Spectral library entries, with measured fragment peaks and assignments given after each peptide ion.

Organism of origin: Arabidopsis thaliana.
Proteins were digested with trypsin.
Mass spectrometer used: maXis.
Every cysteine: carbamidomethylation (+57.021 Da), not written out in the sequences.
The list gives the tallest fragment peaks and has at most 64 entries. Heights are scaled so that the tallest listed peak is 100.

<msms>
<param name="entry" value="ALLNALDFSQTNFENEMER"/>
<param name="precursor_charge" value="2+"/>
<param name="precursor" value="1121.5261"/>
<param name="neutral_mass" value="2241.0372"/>
<masses>1119.09 1124.10 1113.02 1119.53 1124.07 1124.51 1646.68 1118.47 1169.48 1073.57 678.29 1385.59 1128.08 807.32 1029.46 596.37 858.47 1384.57 717.39 711.41 483.29 990.52 1531.65 715.37 1110.53 870.53 1100.52 891.46 564.24 1110.10 1118.58 1583.87 841.44 923.56 1045.57 946.52 778.37 359.24 366.14 1257.70 1069.45 1125.54 871.39 1112.58 1435.74 326.20 370.21 1118.52 655.32 1059.48 1174.58 931.47 816.44 773.42 1068.44 1203.64 466.26 620.32 809.40 412.25 918.46 1037.49 990.45 1564.75</masses>
<heights>100 31 29 21 17 16 14 11 11 11 10 10 9 9 9 8 7 7 7 7 7 7 7 6 5 5 5 5 5 5 5 5 5 5 4 4 4 4 4 4 4 4 4 4 4 4 4 4 4 4 4 4 4 4 3 3 3 3 3 3 3 3 3 3</heights>
<ion>"" "" "prec-NH3 2+" "" "" "" "y13" "" "y9" "b10" "y5" "" "" "y6" "y17 2+" "b6" "b8" "y11" "" "b7" "b5" "" "y12" "" "" "" "" "" "y4" "" "" "" "b8-NH3" "" "a10" "" "" "" "" "" "" "" "y14-H2O 2+" "" "b13" "" "" "" "" "" "" "" "" "" "y8" "" "b5-NH3" "" "" "b4" "" "" "" "b14"</ion>
</msms>
Certainty: 0.99

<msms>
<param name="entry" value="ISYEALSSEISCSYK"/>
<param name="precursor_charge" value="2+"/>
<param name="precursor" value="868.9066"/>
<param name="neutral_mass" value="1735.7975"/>
<masses>866.94 866.44 1060.47 636.38 1255.67 993.54 973.44 1174.54 1047.52 641.27 478.20 546.26 1244.58 379.13 644.27 955.46 1092.61 740.33 451.18 871.52 564.26 945.53 1046.53 364.15 984.41 1097.49 758.36 717.84 450.21 989.48 847.92 878.51 1373.62 746.37 860.40 523.77 682.82 719.34 872.47 856.36 557.23 677.35 1151.54 493.23 886.40 831.90 1173.55 717.37 433.17 293.11 539.33 790.90 314.17 351.14 759.39 857.39 472.27 610.32 749.46 774.38 818.44 1416.66 665.35 1094.52</masses>
<heights>100 54 37 32 22 22 21 17 17 16 16 15 14 12 12 12 12 11 11 11 10 9 9 9 8 8 8 7 7 7 7 7 7 6 6 6 6 6 6 6 6 6 6 5 5 5 5 5 5 5 5 5 5 5 4 4 4 4 4 4 4 4 4 4</heights>
<ion>"" "" "y9" "" "" "" "y8" "" "" "" "" "b5-H2O" "y11" "" "y5" "" "" "y6-NH3" "int SYEA" "" "b5" "" "" "int YEA" "" "" "" "" "" "" "" "" "y12" "b7-H2O" "prec-NH3 2+" "" "" "" "" "" "y4" "b6" "" "b4" "y7" "" "y10" "" "" "" "" "" "" "" "" "" "" "" "" "" "" "" "" ""</ion>
</msms>
Certainty: 0.99